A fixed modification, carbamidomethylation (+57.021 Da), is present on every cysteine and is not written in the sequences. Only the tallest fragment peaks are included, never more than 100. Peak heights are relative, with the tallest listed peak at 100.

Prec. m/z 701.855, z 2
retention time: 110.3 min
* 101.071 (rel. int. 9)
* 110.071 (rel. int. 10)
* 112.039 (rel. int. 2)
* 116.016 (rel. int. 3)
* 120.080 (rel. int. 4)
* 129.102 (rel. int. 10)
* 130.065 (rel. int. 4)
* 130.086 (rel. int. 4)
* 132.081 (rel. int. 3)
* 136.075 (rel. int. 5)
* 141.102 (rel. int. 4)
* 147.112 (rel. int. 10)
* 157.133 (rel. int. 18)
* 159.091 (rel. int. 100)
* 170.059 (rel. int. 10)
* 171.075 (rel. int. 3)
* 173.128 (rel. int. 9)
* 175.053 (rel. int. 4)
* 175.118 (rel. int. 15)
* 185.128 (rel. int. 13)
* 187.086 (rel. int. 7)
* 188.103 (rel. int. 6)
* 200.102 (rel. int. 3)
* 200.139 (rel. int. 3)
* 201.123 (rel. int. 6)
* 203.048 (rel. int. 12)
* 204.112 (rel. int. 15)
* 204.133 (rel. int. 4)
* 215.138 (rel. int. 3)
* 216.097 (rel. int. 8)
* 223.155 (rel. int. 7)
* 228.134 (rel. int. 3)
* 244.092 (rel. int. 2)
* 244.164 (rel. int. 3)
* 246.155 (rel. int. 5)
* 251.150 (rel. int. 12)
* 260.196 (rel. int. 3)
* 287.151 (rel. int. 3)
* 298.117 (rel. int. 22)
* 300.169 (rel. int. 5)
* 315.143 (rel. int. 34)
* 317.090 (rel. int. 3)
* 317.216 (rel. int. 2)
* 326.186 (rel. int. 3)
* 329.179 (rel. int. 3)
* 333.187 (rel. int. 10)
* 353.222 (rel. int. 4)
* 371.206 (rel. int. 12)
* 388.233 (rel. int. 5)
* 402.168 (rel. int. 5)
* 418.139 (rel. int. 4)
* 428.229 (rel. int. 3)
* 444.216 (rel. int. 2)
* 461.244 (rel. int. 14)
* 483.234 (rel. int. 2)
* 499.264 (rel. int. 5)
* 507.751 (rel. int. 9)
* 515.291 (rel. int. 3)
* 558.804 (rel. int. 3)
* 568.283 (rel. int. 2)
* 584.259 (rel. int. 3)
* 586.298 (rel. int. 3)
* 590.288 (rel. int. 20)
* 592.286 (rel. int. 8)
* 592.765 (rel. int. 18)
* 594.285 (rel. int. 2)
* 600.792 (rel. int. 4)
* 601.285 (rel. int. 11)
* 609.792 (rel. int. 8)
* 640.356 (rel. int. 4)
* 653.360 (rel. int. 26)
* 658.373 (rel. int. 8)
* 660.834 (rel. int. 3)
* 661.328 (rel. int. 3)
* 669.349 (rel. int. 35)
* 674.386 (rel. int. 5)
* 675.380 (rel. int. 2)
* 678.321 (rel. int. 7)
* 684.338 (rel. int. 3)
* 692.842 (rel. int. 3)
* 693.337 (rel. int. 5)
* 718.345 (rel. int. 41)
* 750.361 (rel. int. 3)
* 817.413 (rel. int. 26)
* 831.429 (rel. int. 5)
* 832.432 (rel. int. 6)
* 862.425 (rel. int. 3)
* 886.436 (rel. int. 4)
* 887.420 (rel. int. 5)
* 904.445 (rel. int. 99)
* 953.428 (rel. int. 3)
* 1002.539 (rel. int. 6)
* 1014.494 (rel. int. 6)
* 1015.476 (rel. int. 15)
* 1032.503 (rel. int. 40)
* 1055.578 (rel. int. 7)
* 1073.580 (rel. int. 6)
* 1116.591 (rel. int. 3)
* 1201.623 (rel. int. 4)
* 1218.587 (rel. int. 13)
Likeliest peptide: ALWQSVQEQSAR
Estimated confidence: 0.99
PTMs: none
Molecular formula: C60H95N19O20
Bond coverage: 10 of 11
Source protein: 4-hydroxyphenylpyruvate dioxygenase-like protein (HPDL, Q96IR7)
Residues: 356-367
Species: Homo sapiens
Order taken from the database: A1-L2
Matched peaks:
y1+ +R: 175.12
y2+ +A: 246.16
y3+ +S: 333.19
y4+ +Q: 461.24
y5+ +E: 590.29
y6+ +Q: 718.35
y7+ +V: 817.41
y8+ +S: 904.45
y9+ +Q: 1032.50
y10+ +W: 1218.59
y10++: 609.79
b2+ +AL: 185.13
b3+ +W: 371.21
b4+ +Q: 499.26
b5+ +S: 586.30
y4-NH3+: 444.22
y8-H2O+: 886.44
y8-NH3+: 887.42
y9-H2O+: 1014.49
y9-NH3+: 1015.48
y9-H2O++: 507.75
y10-H2O++: 600.79
y10-NH3++: 601.29
b5-H2O+: 568.28
a2+: 157.13
p-NH3++: 693.34
internal QS-CO: 188.10
internal VQ-CO: 200.14
internal QS: 216.10
internal VQ: 228.13
internal WQ-CO: 287.15
internal LW: 300.17
internal WQ: 315.14
internal LWQ: 428.23
immonium Q: 101.07
immonium W: 159.09

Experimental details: Biological source: Homo sapiens. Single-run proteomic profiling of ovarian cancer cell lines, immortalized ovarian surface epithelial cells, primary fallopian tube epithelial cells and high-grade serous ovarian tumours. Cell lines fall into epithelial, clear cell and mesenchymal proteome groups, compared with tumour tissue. Recorded for this sample: material: cell line; strain: 59M. Enzyme used for proteolysis: trypsin. Ion dissociation was performed by HCD.